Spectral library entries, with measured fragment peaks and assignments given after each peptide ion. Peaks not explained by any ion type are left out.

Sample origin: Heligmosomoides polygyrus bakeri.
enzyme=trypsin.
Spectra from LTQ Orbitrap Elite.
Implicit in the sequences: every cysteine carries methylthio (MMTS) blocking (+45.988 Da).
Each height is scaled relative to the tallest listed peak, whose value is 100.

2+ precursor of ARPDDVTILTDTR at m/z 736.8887
175.119 (7) y1
211.120 (15) b2-NH3
228.146 (13) b2
276.167 (100) y2
440.225 (12) b4
555.253 (14) b5
605.329 (2) y5
727.884 (13) precursor-H2O^2
819.469 (2) y7
868.452 (3) b8
918.535 (10) y8
981.549 (2) b9
1033.557 (9) y9
1197.611 (52) b11
1245.634 (15) y11
Reliability: very high

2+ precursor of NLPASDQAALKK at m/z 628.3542
129.101 (3) y1-H2O
141.102 (3) internal PA-CO
147.112 (3) y1
169.097 (3) internal PA
200.139 (48) a2
228.134 (12) b2
256.132 (1) internal PAS
275.207 (2) y2
325.187 (2) b3
371.157 (2) internal PASD
466.266 (1) y9^2
505.786 (5) y10-H2O^2
514.791 (100) y10^2
571.329 (3) y11^2
619.844 (2) precursor-NH3^2
658.425 (2) y6
773.452 (1) y7
860.485 (6) y8
931.522 (5) y9
1028.573 (38) y10
Reliability: very high

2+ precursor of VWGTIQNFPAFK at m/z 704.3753
120.080 (5) imm(F)
147.113 (8) y1
159.090 (21) imm(W)
258.160 (56) a2
286.155 (46) b2
294.182 (10) y2
316.166 (4) internal FPA
327.145 (5) internal WGT-H2O
343.178 (11) b3
345.155 (8) internal WGT
365.216 (5) y3
390.175 (2) internal QNF
444.222 (7) b4
462.272 (60) y4
524.290 (2) y9-H2O^2
539.299 (3) b5-H2O
552.799 (3) y10-H2O^2
609.341 (13) y5
645.834 (15) y11-H2O^2
654.843 (13) y11^2
695.372 (2) precursor-H2O^2
723.385 (19) y6
834.419 (12) y7-NH3
851.443 (32) y7
964.526 (23) y8
1065.573 (14) y9
1104.579 (12) y10-H2O
1122.596 (100) y10
1308.674 (5) y11
Reliability: very high

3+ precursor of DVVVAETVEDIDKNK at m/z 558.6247
102.054 (1) imm(E)
147.113 (3) y1
187.107 (100) a2
215.102 (48) b2
261.156 (5) y2
270.180 (6) internal VVA
300.156 (4) internal VAE
302.136 (5) internal AET
314.171 (15) b3
389.251 (7) y3
399.224 (2) internal VVAE
401.205 (5) internal VAET
413.242 (2) b4
431.215 (2) y7^2
504.279 (6) y4
531.275 (12) y9^2
586.795 (6) y10-H2O^2
595.800 (12) y10^2
617.364 (5) y5
622.312 (5) y11-H2O^2
631.318 (44) y11^2
671.845 (4) y12-H2O^2
680.852 (33) y12^2
730.387 (32) y13^2
732.390 (8) y6
861.433 (18) y7
960.501 (11) y8
1061.549 (15) y9
1190.591 (7) y10
1261.628 (14) y11
Reliability: very high

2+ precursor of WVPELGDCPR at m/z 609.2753
159.091 (6) imm(W)
199.107 (15) internal PE-CO
227.102 (28) internal PE
255.145 (1) y2-NH3
258.160 (70) a2
272.172 (3) y2
286.155 (13) b2
340.187 (6) internal PEL
421.169 (11) y3
457.697 (4) y8-H2O^2
466.702 (85) y8^2
512.237 (3) internal PELGD
536.195 (2) y4
593.218 (19) y5
706.302 (35) y6
817.333 (2) y7-H2O
835.344 (18) y7
915.373 (2) y8-NH3
932.396 (100) y8
1031.467 (2) y9
Reliability: very high